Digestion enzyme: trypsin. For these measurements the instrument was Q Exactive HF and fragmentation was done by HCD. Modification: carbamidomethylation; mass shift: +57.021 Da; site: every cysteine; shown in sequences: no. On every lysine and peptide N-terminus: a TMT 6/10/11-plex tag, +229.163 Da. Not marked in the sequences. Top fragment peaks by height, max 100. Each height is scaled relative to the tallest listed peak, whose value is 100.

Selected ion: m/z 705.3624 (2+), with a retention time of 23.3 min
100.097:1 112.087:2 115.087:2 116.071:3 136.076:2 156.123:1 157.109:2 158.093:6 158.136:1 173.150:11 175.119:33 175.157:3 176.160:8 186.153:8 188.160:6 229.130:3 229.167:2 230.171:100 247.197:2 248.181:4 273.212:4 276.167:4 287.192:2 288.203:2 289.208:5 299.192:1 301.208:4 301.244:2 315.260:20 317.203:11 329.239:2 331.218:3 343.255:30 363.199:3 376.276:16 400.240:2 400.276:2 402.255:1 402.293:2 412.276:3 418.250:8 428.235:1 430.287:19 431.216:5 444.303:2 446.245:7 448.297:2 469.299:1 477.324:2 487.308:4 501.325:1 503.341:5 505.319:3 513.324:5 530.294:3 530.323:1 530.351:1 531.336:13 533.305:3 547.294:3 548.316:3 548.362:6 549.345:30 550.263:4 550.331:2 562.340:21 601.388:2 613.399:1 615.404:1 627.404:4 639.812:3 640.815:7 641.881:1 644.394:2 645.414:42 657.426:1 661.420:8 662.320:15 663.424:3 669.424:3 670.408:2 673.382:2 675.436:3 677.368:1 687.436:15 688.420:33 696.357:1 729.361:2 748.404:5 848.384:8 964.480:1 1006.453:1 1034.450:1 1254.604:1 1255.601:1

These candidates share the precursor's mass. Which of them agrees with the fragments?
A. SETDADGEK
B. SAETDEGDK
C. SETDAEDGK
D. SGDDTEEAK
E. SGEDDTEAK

A
Matching the b and y ions to the spectrum gives 12 for A, 5 for B, 10 for C, 3 for D and 3 for E.

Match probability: 99%
Explained peaks:
mz,ion
230.171,cleaved tag
562.340,y3
376.276,y1
662.320,b4
317.203,b1
418.250,a2
848.384,b6
446.245,b2
289.208,a1
748.404,y5
487.308,y2-H2O
505.319,y2
547.294,b3
1034.450,b8
964.480,y7
696.357,precursor-H2O^2+
677.368,y4
1006.453,a8
428.235,b2-H2O